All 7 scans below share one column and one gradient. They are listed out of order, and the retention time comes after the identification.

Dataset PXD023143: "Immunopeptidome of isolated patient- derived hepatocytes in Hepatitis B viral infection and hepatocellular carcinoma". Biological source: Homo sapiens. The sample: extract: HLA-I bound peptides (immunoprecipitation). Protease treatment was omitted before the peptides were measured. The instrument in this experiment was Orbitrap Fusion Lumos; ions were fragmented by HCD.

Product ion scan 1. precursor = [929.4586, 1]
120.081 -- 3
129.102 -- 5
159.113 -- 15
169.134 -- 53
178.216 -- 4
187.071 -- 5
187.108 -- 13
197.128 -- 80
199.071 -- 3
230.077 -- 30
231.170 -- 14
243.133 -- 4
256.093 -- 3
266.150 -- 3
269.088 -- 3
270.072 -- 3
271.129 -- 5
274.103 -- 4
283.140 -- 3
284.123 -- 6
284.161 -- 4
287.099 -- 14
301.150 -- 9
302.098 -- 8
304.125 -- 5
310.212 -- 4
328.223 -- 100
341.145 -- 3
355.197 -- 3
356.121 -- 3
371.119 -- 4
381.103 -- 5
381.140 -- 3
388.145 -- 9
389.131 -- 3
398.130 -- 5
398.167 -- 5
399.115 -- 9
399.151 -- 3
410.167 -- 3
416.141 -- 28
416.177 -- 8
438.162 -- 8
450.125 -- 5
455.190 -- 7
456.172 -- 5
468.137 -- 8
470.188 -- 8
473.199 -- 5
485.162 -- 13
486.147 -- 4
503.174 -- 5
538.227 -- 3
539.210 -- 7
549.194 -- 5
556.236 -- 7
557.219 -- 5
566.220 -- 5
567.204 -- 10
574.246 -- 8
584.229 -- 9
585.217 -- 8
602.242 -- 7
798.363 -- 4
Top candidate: SVNDGEPVL (very strong)
Identified fragments: a2 (159.11), b2 (187.11), y2 (231.17), int GEP (284.12), int NDG (287.10), b3 (301.15), int DGE (302.10), y3-H2O (310.21), y3 (328.22), b4-H2O (398.17), b4-NH3 (399.15), int NDGE (416.14), b4 (416.18), b5-H2O (455.19), b5-NH3 (456.17), b5 (473.20), a6 (574.25), b6-H2O (584.23), b6-NH3 (585.22), b6 (602.24), b8 (798.36)
Eluted at 54.9 min

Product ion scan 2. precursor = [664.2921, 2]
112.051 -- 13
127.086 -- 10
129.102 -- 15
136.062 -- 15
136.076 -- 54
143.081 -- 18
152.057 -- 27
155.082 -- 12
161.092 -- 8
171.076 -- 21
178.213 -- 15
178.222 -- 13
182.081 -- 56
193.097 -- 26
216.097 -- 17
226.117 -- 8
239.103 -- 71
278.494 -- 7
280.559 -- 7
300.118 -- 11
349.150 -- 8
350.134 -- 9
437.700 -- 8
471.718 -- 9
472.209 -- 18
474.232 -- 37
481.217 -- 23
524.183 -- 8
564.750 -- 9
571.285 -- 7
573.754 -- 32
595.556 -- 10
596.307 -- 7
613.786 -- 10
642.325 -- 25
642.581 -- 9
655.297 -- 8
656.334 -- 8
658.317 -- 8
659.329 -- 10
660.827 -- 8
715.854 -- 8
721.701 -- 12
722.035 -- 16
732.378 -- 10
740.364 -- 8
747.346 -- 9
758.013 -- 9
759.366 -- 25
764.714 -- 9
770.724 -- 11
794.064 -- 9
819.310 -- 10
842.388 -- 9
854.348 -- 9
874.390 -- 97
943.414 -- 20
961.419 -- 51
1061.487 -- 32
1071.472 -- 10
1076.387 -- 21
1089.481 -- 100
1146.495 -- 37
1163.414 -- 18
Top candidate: STERPSTDSQGY (very strong)
Identified fragments: imm Y (136.08), a2 (161.09), b2-H2O (171.08), y1 (182.08), int SQ (216.10), y2 (239.10), b3-H2O (300.12), y3-H2O (349.15), y3-NH3 (350.13), b8++ (437.70), b9-H2O++ (472.21), b4 (474.23), b9++ (481.22), b11-H2O++ (564.75), b5 (571.29), b11++ (573.75), b6 (658.32), b7 (759.37), y8 (854.35), b8 (874.39), b9-H2O (943.41), b9 (961.42), a10 (1061.49), b10-H2O (1071.47), b10 (1089.48), b11 (1146.50)
Eluted at 28.0 min

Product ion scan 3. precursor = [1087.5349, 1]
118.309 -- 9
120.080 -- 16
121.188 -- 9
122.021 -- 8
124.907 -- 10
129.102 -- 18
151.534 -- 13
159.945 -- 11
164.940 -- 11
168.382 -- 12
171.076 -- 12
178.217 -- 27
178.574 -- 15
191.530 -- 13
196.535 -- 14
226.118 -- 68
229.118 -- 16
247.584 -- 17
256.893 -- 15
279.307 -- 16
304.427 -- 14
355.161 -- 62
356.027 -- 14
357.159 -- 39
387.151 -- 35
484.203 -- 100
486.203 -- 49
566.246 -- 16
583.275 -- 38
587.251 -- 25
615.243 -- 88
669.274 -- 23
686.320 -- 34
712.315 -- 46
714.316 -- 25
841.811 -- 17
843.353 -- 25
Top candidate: MPQEEVELL (very strong)
Identified fragments: int PQE (355.16), b3 (357.16), int QEE (387.15), int PQEE (484.20), b4 (486.20), int PQEEV (583.28), a5 (587.25), b5 (615.24), a6 (686.32), int PQEEVE (712.32), b6 (714.32), b7 (843.35)
Eluted at 74.7 min

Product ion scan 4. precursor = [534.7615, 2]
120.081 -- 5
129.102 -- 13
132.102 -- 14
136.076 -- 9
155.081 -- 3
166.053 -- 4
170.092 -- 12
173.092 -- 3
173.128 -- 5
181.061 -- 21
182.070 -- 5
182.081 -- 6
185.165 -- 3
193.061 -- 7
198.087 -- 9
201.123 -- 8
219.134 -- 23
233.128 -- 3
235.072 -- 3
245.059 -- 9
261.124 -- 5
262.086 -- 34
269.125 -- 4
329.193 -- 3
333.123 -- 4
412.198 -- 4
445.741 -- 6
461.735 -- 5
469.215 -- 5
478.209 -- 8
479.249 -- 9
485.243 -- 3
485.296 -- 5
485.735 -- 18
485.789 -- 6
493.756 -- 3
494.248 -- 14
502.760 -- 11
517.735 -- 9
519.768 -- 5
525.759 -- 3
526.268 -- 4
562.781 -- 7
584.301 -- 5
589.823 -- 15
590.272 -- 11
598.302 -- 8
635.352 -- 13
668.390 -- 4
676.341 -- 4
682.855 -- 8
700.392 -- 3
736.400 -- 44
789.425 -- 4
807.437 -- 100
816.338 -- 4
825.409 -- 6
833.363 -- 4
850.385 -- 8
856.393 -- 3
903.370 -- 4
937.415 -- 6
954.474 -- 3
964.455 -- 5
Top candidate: NM(+15.99)ATRPYSI (very strong)
Identified fragments: y1 (132.10), imm Y (136.08), int AT-H2O (155.08), int AT (173.09), b2-CH4SO (198.09), y2-H2O (201.12), y2 (219.13), int PY-CO (233.13), b2-NH3 (245.06), int PY (261.12), b2 (262.09), b3-CH4SO (269.13), int ATR (329.19), b3 (333.12), b8++ (469.22), y4 (479.25), parent-CH4SO++ (502.76), parent-H2O++ (525.76), b5 (590.27), y5 (635.35), y6 (736.40), y7-H2O (789.43), y7 (807.44), b7-NH3 (833.36), b7 (850.39), b8 (937.42), y8 (954.47)
Eluted at 42.1 min

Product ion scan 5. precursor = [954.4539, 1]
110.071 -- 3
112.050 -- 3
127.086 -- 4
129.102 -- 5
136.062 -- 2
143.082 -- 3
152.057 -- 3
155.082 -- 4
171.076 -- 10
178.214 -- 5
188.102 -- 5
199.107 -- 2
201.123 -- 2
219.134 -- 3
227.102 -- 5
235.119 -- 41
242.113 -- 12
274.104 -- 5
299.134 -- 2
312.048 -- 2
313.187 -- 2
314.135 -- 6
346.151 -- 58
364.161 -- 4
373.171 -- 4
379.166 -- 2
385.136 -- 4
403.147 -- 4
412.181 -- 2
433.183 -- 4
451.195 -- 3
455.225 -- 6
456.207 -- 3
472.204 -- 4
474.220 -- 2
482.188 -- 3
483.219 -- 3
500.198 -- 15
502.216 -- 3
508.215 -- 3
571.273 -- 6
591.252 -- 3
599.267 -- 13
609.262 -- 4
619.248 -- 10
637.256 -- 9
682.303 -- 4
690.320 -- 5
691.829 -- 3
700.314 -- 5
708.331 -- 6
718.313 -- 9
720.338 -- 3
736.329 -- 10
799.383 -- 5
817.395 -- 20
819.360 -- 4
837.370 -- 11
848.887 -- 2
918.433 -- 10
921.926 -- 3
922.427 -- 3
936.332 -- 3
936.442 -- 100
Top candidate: HPESGEVTV (very strong)
Identified fragments: imm H (110.07), int PE-CO (199.11), y2-H2O (201.12), y2 (219.13), int PE (227.10), b2 (235.12), int ESG (274.10), int PES (314.14), b3 (364.16), int SGEV (373.17), int ESGE (403.15), b4-H2O (433.18), b4 (451.20), int PESGE (500.20), b5 (508.22), int PESGEV (599.27), a6 (609.26), b6-H2O (619.25), b6 (637.26), a7 (708.33), b7-H2O (718.31), y7 (720.34), b7 (736.33), y8-H2O (799.38), y8 (817.40), b8-H2O (819.36), b8 (837.37), parent-H2O (936.44)
Eluted at 33.1 min

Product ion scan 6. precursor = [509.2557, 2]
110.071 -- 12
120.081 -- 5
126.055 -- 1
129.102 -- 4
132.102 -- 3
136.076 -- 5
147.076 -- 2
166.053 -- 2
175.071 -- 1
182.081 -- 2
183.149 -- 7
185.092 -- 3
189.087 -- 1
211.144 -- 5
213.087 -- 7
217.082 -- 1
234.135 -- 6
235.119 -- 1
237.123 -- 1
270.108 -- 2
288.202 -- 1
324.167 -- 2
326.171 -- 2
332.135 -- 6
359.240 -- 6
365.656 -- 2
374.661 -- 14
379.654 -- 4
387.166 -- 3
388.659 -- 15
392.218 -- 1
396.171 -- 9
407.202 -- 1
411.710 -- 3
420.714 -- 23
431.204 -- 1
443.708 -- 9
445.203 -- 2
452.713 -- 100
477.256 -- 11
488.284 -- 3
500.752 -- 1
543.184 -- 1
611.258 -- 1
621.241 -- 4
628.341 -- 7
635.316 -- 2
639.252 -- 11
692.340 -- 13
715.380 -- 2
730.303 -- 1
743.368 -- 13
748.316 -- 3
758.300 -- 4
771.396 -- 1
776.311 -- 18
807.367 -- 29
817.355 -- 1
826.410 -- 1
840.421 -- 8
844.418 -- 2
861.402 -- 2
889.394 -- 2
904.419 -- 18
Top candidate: LPDGM(+15.99)EARL (very strong)
Identified fragments: y1 (132.10), a2 (183.15), int PD-CO (185.09), b2 (211.14), int PD (213.09), int PDG (270.11), y2 (288.20), b3 (326.17), y3 (359.24), y8-CH4SO++ (420.71), b8++ (443.71), y8++ (452.71), parent-CH4SO++ (477.26), y4 (488.28), y6-CH4SO (628.34), y5 (635.32), y6 (692.34), b7 (730.30), y7-CH4SO (743.37), y7 (807.37), y8-CH4SO (840.42), y8 (904.42)
Eluted at 44.5 min

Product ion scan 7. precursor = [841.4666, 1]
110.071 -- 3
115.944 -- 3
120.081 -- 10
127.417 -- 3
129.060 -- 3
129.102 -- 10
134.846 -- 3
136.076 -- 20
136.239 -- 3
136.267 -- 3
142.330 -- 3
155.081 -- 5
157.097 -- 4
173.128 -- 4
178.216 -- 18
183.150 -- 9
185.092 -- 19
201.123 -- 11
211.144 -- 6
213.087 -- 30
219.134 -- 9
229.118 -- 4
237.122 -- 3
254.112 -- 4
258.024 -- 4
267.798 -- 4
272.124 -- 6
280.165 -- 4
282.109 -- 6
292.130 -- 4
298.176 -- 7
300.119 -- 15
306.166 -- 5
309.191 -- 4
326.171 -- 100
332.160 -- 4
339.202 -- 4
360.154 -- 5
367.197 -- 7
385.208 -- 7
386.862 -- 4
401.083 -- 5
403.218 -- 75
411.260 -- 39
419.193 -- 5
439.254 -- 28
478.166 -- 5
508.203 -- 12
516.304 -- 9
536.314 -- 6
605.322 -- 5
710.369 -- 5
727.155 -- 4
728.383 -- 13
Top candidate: LPDLPSSL (very strong)
Identified fragments: int PS-CO (157.10), a2 (183.15), int PS (185.09), y2-H2O (201.12), b2 (211.14), int PD (213.09), y2 (219.13), int DL (229.12), int PSS-H2O (254.11), int PSS (272.12), a3 (298.18), y3 (306.17), b3 (326.17), y4-H2O (385.21), y4 (403.22), a4 (411.26), b4 (439.25), y5 (516.30), b7 (710.37), y7 (728.38)
Eluted at 75.6 min